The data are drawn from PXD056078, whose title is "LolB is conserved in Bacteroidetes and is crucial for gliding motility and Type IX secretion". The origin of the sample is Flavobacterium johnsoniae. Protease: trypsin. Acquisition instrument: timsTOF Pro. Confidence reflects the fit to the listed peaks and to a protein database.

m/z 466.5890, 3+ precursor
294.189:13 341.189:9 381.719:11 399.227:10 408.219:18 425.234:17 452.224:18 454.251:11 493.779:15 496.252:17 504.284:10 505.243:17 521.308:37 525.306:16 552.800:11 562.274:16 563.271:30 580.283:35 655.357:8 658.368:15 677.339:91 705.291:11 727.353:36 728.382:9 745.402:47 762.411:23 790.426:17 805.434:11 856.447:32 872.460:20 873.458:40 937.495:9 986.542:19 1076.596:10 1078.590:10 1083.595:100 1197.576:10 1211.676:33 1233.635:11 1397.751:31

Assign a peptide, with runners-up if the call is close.
- ADKPIQSHNLFK [99%]

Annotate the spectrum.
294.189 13 ?
341.189 9 ?
381.719 11 ?
399.227 10 ?
408.219 18 ?
425.234 17 ?
452.224 18 internal SHNL
454.251 11 ?
493.779 15 y8++
496.252 17 b9++
504.284 10 y4-NH3
505.243 17 ?
521.308 37 y4
525.306 16 b5
552.800 11 b10++
562.274 16 ?
563.271 30 ?
580.283 35 ?
655.357 8 y11-NH3++
658.368 15 y5
677.339 91 internal PIQSHN
705.291 11 ?
727.353 36 ?
728.382 9 y6-NH3
745.402 47 y6
762.411 23 ?
790.426 17 ?
805.434 11 ?
856.447 32 ?
872.460 20 ?
873.458 40 y7
937.495 9 ?
986.542 19 y8
1076.596 10 ?
1078.590 10 ?
1083.595 100 y9
1197.576 10 ?
1211.676 33 ?
1233.635 11 b11-H2O
1397.751 31 prec

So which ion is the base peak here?
That's y9 at m/z 1083.595, in other words the last 9 residues (PIQSHNLFK), charge 1+.

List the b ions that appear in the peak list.
b5, b9 and b10.